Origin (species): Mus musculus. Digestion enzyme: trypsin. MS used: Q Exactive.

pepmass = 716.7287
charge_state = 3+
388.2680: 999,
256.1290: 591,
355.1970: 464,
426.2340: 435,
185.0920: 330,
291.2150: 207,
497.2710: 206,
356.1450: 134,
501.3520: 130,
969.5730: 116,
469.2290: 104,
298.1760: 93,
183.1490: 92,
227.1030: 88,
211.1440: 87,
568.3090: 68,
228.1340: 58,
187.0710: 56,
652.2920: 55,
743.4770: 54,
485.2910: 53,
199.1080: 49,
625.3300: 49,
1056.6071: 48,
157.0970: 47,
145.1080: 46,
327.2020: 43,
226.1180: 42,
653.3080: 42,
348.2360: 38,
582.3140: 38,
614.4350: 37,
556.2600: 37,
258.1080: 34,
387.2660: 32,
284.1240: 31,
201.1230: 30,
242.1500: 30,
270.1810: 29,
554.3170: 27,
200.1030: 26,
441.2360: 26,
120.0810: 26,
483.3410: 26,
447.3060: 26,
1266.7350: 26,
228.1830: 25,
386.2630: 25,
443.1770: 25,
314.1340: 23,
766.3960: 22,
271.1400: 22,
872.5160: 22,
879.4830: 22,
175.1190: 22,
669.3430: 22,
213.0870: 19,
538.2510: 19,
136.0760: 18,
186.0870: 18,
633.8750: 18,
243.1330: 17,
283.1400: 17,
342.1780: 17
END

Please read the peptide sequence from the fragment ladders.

The neutral mass is 2147.164 Da for the 3+ precursor at m/z 716.7287.

y series, C-terminal end first, starting from the mass of water plus a proton (19.018):
y1 291.2150: +272.1972 = K(+144.10)
y2 388.2680: +97.0530 = P
y3 501.3520: +113.0840 = L/I
y4 614.4350: +113.0830 = L/I
y5 743.4770: +129.0420 = E
y6 872.5160: +129.0390 = E
y7 969.5730: +97.0570 = P
y8 1056.6071: +87.0341 = S
y10 1266.7350: +210.1279 = a gap (could be L/I + P, in either order)
Taking the last y ion from MH+ leaves 881.44 = residues left unassigned

From the N-terminus, the b series, with one proton (1.007) as its origin:
b2 185.0920: +184.0847 = a gap (could be P + S, in either order)
b3 256.1290: +71.0370 = A
b4 355.1970: +99.0680 = V
b5 426.2340: +71.0370 = A
b6 497.2710: +71.0370 = A
b7 568.3090: +71.0380 = A
b8 625.3300: +57.0210 = G

Across the two ladders, b 625.3300 to the complement of y 1266.7350: 257.11 = a gap (could be A + W, or E + Q, in either order)

Result: [gap 184.0847]AVAAAG[gap 257.11][gap 210.1279]SPEELLPK[+144.1021], incomplete where a mass is shown. L is written for L/I.

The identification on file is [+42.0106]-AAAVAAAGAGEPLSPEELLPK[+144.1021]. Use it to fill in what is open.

The gap of 184.0847 is [+42.0106]-AA, calculated 184.085.
The gap of 257.11 is AGE, calculated 257.101.
The gap of 210.1279 is PL, calculated 210.137.
Calculated mass 2147.160 Da; observed 2147.164 Da.

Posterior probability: 0.99
Fragment matches: 291.22 y1+, 388.27 y2+, 501.35 y3+, 614.44 y4+, 743.48 y5+, 872.52 y6+, 969.57 y7+, 485.29 y7++, 1056.61 y8+, 1266.74 y10+, 633.88 y10++, 185.09 b2+, 256.13 b3+, 355.20 b4+, 426.23 b5+, 497.27 b6+, 568.31 b7+, 625.33 b8+, 483.34 y3-H2O+, 157.10 a2+, 228.13 a3+, 327.20 a4+, 183.15 int. PL-CO, 186.09 int. GAG, 187.07 int. GE, 199.11 int. EP-CO, 200.10 int. AAG, 201.12 int. LS, 211.14 int. PL, 227.10 int. EP, 242.15 int. AAV, 243.13 int. EL, 258.11 int. AGE, 271.14 int. AAAG, 284.12 int. GEP, 298.18 int. PLS, 314.13 int. SPE, 356.15 int. PEE, 443.18 int. SPEE, 469.23 int. PEEL, 582.31 int. PEELL, 145.11 intact tag